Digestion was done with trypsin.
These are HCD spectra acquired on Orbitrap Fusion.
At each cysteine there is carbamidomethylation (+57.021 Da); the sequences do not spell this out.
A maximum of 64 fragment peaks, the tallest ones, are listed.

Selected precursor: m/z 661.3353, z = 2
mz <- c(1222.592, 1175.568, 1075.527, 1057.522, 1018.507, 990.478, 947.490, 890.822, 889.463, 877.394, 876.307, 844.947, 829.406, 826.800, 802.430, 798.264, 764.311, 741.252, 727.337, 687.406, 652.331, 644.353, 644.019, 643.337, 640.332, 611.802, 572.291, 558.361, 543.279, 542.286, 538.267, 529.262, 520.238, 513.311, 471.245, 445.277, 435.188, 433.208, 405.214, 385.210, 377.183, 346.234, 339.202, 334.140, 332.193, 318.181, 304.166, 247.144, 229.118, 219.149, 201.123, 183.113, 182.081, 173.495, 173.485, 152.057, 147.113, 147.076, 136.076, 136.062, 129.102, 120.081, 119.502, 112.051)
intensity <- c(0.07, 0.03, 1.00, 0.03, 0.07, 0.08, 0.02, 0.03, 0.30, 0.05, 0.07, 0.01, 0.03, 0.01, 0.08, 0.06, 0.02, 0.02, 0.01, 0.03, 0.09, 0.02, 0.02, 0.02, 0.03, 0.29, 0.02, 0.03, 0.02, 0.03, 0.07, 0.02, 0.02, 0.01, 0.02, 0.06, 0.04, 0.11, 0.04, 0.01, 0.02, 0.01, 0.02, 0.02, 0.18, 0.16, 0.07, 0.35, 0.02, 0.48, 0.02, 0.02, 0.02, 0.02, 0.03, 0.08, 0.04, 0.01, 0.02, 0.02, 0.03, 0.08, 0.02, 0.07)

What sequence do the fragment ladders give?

Precursor m/z 661.3353 at 2+ works out to 1320.656 Da neutral mass.

y ions, from the C-terminus, starting at water plus a proton (19.018):
y1 147.113: +128.095 = K
y3 332.193: +185.080 = a gap that could be A + N, or G + Q
y4 445.277: +113.084 = L/I
y5 558.361: +113.084 = L/I
y6 687.406: +129.045 = E
y7 802.430: +115.024 = D
y8 889.463: +87.033 = S
y9 1018.507: +129.044 = E
y10 1075.527: +57.020 = G
y11 1222.592: +147.065 = F
MH+ exceeds the last y ion by 99.07, corresponding to V

b ions read from the N-terminal end; the starting point is a proton (1.007):
b2 247.144: +246.137 = a gap that could be F + V
b3 304.166: +57.022 = G
b4 433.208: +129.042 = E
b5 520.238: +87.030 = S
b7 764.311: +244.073 = a gap that could be D + E, or M(+15.99) + P
b8 877.394: +113.083 = L/I
b9 990.478: +113.084 = L/I
b11 1175.568: +185.090 = a gap that could be A + N, or G + Q
Final b -> MH+ less water: 128.08 = K

Reading, N- to C-terminus: VFGESDELL[gap 185.090]K (unresolved stretches are given as masses). Leu and Ile weigh the same, so both are written L.

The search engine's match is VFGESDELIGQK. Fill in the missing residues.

Gap 185.090 -> GQ (185.080)
Its calculated mass is 1320.656 Da, and the precursor gives 1320.656.

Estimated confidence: firm, 99%
Peak identities: 147.113: y1 +K | 332.193: y3 +GQ | 445.277: y4 +I | 558.361: y5 +L | 687.406: y6 +E | 802.430: y7 +D | 889.463: y8 +S | 1018.507: y9 +E | 1075.527: y10 +G | 538.267: y10 2+ | 1222.592: y11 +F | 611.802: y11 2+ | 247.144: b2 +VF | 304.166: b3 +G | 433.208: b4 +E | 520.238: b5 +S | 764.311: b7 +DE | 877.394: b8 +L | 990.478: b9 +I | 1175.568: b11 +GQ | 129.102: y1-H2O | 1057.522: y10-H2O | 529.262: y10-H2O 2+ | 219.149: a2 | 405.214: a4 | 652.331: precursor-H2O 2+ | 334.140: int. FGE | 471.245: int. DELI | 120.081: imm F